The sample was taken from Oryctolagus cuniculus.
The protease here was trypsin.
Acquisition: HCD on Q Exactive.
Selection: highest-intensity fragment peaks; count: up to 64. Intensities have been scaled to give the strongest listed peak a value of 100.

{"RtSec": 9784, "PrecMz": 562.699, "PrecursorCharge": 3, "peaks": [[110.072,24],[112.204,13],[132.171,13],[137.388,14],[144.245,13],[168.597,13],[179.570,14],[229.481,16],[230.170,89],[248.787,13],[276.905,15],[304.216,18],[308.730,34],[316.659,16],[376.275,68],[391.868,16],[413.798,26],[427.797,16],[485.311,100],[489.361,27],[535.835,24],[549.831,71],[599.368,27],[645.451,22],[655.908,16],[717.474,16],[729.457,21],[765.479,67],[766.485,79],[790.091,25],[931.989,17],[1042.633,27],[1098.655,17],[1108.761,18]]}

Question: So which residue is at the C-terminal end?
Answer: Lysine, K.

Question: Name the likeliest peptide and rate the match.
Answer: (+229.16)-GK(+229.16)PLDEVLK(+229.16) (99%)

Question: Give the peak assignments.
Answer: [(230.170, "cleaved tag"), (376.275, "y1"), (427.797, "b4++"), (485.311, "b5++"), (489.361, "y2"), (549.831, "b6++"), (599.368, "b7++"), (655.908, "b8++"), (717.474, "y4"), (1042.633, "y7"), (1098.655, "b6")]